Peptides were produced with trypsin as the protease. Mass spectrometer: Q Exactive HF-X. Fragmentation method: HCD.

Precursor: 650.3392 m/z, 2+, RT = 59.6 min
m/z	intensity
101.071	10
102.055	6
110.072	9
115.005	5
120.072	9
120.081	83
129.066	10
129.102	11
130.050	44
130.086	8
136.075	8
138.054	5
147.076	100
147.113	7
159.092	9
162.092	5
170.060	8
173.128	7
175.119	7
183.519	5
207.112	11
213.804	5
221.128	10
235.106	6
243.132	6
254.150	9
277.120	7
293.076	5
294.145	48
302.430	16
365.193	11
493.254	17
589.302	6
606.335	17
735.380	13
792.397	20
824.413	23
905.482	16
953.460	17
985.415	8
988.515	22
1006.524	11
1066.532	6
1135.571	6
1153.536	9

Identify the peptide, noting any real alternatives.
LNHQLEGLTFQ, probability 99%

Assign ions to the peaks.
mz,ion
101.071,imm Q
102.055,imm E
110.072,imm H
120.081,imm F
129.066,y_1-H2O
130.050,y_1-NH3
147.076,y_1
243.132,int LE
277.120,y_2-NH3
294.145,y_2
365.193,b_3
493.254,b_4
589.302,b_5-NH3
606.335,b_5
735.380,b_6
792.397,b_7
905.482,b_8
988.515,b_9-H2O
1006.524,b_9

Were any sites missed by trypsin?
It has none.